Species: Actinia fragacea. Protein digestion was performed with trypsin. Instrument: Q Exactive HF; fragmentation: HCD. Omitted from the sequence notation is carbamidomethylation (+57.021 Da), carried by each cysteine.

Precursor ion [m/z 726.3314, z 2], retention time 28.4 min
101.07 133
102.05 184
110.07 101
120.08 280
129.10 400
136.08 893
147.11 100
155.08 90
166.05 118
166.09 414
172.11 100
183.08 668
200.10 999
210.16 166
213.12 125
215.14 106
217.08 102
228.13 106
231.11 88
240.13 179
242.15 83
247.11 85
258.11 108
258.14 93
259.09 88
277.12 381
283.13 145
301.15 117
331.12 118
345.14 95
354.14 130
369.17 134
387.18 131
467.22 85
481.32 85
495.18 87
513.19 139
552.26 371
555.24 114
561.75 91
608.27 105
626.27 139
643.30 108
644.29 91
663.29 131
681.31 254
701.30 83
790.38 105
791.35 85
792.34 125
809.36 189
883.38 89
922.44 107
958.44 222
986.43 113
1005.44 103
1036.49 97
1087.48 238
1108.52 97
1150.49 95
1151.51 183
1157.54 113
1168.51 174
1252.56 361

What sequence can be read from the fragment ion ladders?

A precursor at m/z 726.3314 with charge 2+ means a neutral mass of 1450.648 Da.

y series, read from the C-terminus, starting from water plus a proton (19.018):
y1 166.09: +147.07 = F
y? 552.26: +386.17 = an unresolved gap
y? 681.31: +129.05 = E
y? 809.36: +128.05 = Q
y? 922.44: +113.08 = L/I
y? 1036.49: +114.05 = N
y? 1151.51: +115.02 = D
y? 1252.56: +101.05 = T
Intact peptide (MH+) less the final y ion: 199.10 = maybe A + Q; order not shown

Beginning at a proton (1.007), read the b ions from the N-terminus:
b2 200.10: +199.09 = maybe A + Q; order not shown
b3 301.15: +101.05 = T
b? 643.30: +342.15 = an unresolved gap
b? 1157.54: +514.24 = an unresolved gap
Gap from the last b ion to MH+ - H2O: 276.10 = maybe E + F; order not shown

Given the precursor mass, the b ion at 1157.54 and the y ion at 552.26 break bonds that are 257.14 apart: maybe E + K, or R + T; order not shown
Given the precursor mass, the b ion at 1157.54 and the y ion at 166.09 break bonds that are 129.03 apart: E

Partial sequence: <199.09>TDNLQE<257.14>EF. L = Leu or Ile.

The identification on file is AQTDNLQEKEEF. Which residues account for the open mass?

199.09 = AQ (calculated 199.096)
257.14 = KE (calculated 257.138)
Whole peptide: calculated 1450.658 Da, measured 1450.648.

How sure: 0.99
Fragment ions: 200.10 b2 | 183.08 b2-NH3 | 166.09 y1 | 277.12 y2-H2O | 552.26 y4 | 1252.56 y10 | 120.08 immonium F | 681.31 y5 | 809.36 y6 | 102.05 immonium E | 1151.51 y9 | 240.13 EK-H2O internal | 626.27 b6-NH3 | 513.19 b5-NH3 | 369.17 EKE-H2O internal | 101.07 immonium Q | 663.29 y5-H2O | 387.18 EKE internal | 792.34 y6-NH3 | 331.12 TDN internal | 301.15 b3 | 1157.54 b10 | 258.11 QE internal | 643.30 b6 | 922.44 y7 | 228.13 NL internal | 217.08 TD internal | 172.11 a2 | 1036.49 y8 | 345.14 QTD internal | 258.14 EK internal | 883.38 b8-NH3 | 259.09 EE internal | 791.35 y6-H2O | 242.15 LQ internal